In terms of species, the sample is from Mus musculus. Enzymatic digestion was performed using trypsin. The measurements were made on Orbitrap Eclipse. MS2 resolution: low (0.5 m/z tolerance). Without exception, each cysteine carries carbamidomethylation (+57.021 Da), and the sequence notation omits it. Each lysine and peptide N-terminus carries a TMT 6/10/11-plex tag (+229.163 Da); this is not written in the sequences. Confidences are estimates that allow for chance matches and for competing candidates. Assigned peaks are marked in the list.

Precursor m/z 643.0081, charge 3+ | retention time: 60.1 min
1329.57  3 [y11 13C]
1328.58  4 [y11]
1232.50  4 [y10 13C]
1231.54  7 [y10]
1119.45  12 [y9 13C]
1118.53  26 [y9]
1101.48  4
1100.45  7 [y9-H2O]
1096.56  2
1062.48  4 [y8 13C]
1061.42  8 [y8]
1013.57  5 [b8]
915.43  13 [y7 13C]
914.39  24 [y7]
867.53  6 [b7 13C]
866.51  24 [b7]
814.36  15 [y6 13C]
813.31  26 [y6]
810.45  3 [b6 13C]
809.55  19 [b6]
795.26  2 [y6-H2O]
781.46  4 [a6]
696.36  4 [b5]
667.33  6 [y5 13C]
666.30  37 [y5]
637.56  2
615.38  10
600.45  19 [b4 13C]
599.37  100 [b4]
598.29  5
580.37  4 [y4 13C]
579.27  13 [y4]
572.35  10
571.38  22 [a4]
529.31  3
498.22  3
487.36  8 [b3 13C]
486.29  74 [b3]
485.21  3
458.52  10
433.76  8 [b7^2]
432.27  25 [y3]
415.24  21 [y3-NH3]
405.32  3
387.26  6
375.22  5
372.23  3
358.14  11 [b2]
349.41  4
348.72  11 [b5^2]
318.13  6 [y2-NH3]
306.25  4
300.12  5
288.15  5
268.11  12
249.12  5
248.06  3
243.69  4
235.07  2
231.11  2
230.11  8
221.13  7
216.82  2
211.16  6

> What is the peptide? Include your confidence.
GAQLPLGFTFSFPCR, 99%

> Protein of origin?
Hexokinase HKDC1 (Hkdc1, Q91W97), residues 590 to 604.

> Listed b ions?
b2, b3, b4, b5, b6, b7 and b8.

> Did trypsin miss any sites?
No.

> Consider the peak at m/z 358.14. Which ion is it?
The ion b2 gives the peak at m/z 358.14; it corresponds to the first 2 residues (GA), charge 1+.